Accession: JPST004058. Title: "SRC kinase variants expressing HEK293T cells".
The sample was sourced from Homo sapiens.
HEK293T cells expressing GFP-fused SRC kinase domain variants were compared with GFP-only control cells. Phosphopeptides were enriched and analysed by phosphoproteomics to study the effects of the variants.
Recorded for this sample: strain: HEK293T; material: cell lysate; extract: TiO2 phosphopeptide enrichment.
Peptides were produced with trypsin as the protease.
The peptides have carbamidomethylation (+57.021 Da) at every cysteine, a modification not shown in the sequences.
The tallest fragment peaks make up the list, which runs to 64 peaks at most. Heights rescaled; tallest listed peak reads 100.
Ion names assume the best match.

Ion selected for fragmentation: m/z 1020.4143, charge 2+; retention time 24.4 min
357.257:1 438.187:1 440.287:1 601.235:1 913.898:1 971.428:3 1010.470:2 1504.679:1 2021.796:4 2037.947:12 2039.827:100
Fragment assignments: 601.24 -> b5, 440.29 -> y4-98, 1504.68 -> y13-98, 913.90 -> y16-98(2+), 971.43 -> precursor-98(2+), 2039.83 -> precursor
Best match: DHANYEEDENGDIT(ph)PIK
Reliability: probable, 90%
Monoisotopic mass: 2038.8157 Da; Precursor mass error: -0.8 ppm; Share of listed intensity explained: 84%; Taxon: Homo sapiens; Precursor neutral mass: 2038.814 Da; Order taken from the database: D1-Y5, E6-K17